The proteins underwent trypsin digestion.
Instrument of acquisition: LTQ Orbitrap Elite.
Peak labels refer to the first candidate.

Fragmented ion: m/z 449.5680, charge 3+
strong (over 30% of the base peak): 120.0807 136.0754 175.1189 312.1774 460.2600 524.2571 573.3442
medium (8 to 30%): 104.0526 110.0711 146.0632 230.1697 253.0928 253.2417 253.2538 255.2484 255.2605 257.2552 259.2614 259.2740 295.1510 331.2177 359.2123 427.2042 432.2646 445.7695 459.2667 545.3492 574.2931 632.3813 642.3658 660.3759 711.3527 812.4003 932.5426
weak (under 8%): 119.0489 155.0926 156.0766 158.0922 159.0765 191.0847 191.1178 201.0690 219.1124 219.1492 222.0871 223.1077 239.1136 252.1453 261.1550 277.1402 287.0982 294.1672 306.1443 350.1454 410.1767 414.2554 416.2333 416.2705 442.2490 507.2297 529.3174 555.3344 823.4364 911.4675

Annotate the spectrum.
175.1189 y1 +R; 312.1774 y2 +H; 427.2042 y3 +D; 524.2571 y4 +P; 359.2123 b1 +[TMT6plex]-E; 460.2600 b2 +T; 573.3442 b3 +L; 660.3759 b4 +S; 823.4364 b5 +Y; 158.0922 y1-NH3; 294.1672 y2-H2O; 295.1510 y2-NH3; 410.1767 y3-NH3; 507.2297 y4-NH3; 442.2490 b2-H2O; 555.3344 b3-H2O; 642.3658 b4-H2O; 331.2177 a1; 432.2646 a2; 545.3492 a3; 632.3813 a4; 253.0928 DH internal; 350.1454 PDH internal; 110.0711 imm H; 136.0754 imm Y; 230.1697 cleaved tag

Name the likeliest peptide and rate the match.
[TMT6plex]-ETLSYPDHR (high)